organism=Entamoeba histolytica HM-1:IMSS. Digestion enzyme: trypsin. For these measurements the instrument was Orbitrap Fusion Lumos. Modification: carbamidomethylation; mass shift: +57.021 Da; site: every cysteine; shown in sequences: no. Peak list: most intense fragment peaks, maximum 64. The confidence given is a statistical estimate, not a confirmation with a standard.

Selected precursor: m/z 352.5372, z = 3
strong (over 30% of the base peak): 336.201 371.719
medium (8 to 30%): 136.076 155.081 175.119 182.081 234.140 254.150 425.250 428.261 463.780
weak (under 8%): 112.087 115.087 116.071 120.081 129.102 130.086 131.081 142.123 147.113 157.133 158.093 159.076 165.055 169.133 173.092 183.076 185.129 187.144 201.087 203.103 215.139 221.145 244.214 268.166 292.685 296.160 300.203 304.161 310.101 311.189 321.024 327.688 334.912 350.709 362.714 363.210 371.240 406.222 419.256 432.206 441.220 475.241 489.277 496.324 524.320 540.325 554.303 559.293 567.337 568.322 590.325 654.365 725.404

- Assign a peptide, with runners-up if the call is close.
  1. EAIASGRPVR	secure, 99%

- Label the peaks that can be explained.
  imm. R-NH3 = 112.087 | internal AS-CO = 131.081 | internal AI-CO = 157.133 | y1-NH3 = 158.093 | internal AS = 159.076 | a2 = 173.092 | y1 = 175.119 | b2-H2O = 183.076 | internal AI = 185.129 | b2 = 201.087 | y5^2+ = 292.685 | b3-H2O = 296.160 | y6-NH3^2+ = 327.688 | y6^2+ = 336.201 | y7-H2O^2+ = 362.714 | y7-NH3^2+ = 363.210 | y3 = 371.240 | y7^2+ = 371.719 | y8-H2O^2+ = 419.256 | y8^2+ = 428.261 | y9^2+ = 463.780 | y5-NH3 = 567.337 | y6-NH3 = 654.365 | y7-NH3 = 725.404

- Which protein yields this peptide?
  fumarate hydratase (EHI_150390, C4M220), residues 425 to 434 (other genes whose proteins hold it: 1).

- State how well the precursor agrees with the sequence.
  With a calculated m/z of 352.5367, the error comes to +1.4 ppm.

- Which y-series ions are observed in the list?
  y1, y3, y5, y6, y7, y8 and y9.

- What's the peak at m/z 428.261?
  At m/z 428.261: y8^2+, corresponding to the last 8 residues (IASGRPVR), charge 2+.